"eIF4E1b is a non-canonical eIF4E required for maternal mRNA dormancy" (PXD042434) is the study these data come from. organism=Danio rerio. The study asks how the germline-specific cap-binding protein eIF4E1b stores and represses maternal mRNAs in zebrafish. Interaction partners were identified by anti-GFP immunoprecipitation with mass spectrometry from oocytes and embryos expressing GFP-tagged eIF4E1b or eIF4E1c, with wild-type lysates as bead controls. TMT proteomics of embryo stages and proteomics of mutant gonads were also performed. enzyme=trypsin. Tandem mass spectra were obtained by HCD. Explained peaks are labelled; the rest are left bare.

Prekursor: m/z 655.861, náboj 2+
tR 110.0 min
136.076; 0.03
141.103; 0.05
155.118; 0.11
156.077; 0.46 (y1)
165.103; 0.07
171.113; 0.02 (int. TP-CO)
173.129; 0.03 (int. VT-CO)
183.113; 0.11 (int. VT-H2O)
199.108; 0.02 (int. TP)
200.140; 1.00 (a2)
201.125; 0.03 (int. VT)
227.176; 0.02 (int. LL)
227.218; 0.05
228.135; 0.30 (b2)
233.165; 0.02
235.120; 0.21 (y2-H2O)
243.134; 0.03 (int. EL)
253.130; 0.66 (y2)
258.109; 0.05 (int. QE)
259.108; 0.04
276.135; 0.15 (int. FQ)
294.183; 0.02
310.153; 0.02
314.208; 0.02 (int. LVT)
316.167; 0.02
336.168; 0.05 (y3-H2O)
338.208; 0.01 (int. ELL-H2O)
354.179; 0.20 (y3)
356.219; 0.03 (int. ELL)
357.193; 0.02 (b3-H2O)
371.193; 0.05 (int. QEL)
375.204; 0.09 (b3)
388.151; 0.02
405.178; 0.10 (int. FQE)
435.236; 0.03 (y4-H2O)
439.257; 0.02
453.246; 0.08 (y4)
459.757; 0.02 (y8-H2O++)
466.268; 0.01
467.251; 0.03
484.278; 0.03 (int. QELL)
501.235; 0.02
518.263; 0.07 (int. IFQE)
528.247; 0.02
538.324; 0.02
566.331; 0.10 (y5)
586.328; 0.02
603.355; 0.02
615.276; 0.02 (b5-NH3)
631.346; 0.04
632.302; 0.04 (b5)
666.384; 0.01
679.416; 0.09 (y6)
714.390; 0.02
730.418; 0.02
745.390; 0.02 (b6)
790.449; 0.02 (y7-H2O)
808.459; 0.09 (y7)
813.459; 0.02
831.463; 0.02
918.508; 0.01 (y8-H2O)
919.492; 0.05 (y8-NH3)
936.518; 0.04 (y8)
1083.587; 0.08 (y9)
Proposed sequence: NIFQELLVTPH
Confidence: 0.99
Mods: none | Monoisotopic mass: 1309.7030 Da | Matched intensity: 86% | Backbone bonds with an ion: 9 of 10 | Source protein: Eukaryotic translation initiation factor 4E transporter isoform X1 (eif4enif1, A0AC58JRD3) | Precursor neutral mass: 1309.707 Da | Specificity: one end was not made by the enzyme